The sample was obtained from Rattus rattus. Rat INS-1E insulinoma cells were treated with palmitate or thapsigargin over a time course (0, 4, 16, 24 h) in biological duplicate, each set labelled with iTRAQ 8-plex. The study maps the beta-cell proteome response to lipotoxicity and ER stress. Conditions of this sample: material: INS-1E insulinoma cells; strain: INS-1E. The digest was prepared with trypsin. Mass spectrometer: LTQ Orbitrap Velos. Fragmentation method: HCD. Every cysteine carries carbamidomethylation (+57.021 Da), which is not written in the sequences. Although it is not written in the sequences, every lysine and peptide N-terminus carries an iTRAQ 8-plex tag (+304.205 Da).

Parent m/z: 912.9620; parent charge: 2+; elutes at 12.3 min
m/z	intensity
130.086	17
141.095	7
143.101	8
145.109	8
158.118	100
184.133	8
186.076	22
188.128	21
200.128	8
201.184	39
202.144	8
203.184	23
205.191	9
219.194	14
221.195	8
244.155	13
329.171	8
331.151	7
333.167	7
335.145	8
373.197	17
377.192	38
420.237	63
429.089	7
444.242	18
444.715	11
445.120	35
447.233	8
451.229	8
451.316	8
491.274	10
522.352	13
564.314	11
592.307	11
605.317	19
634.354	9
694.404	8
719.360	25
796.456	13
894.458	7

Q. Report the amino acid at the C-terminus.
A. The residue is lysine (K).

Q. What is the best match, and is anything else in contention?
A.
* DANNPAEDGDAK, 0.99

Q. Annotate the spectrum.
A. y1 = 451.316, y2 = 522.352, y4 = 694.404, b1 = 420.237, b2 = 491.274, b3 = 605.317, b4 = 719.360